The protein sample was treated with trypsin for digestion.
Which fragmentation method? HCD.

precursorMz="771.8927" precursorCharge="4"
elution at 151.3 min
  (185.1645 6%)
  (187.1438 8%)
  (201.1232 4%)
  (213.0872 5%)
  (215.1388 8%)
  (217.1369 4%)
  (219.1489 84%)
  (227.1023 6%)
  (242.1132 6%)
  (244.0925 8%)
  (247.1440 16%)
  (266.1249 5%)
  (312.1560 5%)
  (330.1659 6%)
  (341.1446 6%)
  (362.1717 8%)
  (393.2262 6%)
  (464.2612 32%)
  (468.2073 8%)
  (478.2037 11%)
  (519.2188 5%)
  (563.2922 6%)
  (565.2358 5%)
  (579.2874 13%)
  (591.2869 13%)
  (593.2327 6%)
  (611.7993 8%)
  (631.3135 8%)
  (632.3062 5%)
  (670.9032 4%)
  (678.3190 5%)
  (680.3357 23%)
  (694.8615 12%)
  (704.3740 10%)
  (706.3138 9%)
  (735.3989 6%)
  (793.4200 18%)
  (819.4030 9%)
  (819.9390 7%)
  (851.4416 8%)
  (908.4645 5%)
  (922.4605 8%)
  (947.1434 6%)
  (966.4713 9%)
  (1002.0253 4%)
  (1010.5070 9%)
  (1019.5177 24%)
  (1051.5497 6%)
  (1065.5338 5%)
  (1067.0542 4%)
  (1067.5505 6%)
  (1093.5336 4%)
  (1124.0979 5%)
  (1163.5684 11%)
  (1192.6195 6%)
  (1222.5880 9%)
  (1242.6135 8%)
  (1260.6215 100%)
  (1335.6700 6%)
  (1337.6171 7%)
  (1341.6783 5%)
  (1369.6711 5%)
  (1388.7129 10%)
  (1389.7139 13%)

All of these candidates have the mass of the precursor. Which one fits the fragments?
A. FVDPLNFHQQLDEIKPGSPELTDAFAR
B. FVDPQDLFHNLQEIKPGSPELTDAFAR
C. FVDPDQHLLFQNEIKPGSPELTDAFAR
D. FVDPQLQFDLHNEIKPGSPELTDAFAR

Result: C, FVDPDQHLLFQNEIKPGSPELTDAFAR. b and y ion matches: 15 for A, 15 for B, 18 for C and 15 for D.

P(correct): 99%
Fragment assignments: 393.2262 = y3, 464.2612 = y4, 579.2874 = y5, 680.3357 = y6, 793.4200 = y7, 922.4605 = y8, 1019.5177 = y9, 1163.5684 = y11, 1260.6215 = y12, 1388.7129 = y13, 694.8615 = y13 2+, 1010.5070 = y18 2+, 1067.0542 = y19 2+, 908.4645 = y24 3+, 247.1440 = b2, 362.1717 = b3, 1065.5338 = b9, 947.1434 = b25 3+, 1242.6135 = y12-H2O, 219.1489 = a2, 187.1438 = int(LT-CO), 213.0872 = int(DP), 215.1388 = int(LT), 227.1023 = int(PE), 242.1132 = int(PGS), 244.0925 = int(DQ), 266.1249 = int(QH), 312.1560 = int(VDP), 330.1659 = int(LTD), 341.1446 = int(PDQ), 468.2073 = int(PGSPE), 478.2037 = int(PDQH), 519.2188 = int(FQNE), 591.2869 = int(PDQHL), 704.3740 = int(PDQHLL), 1067.5505 = y19 2+ isotope, 1389.7139 = y13 isotope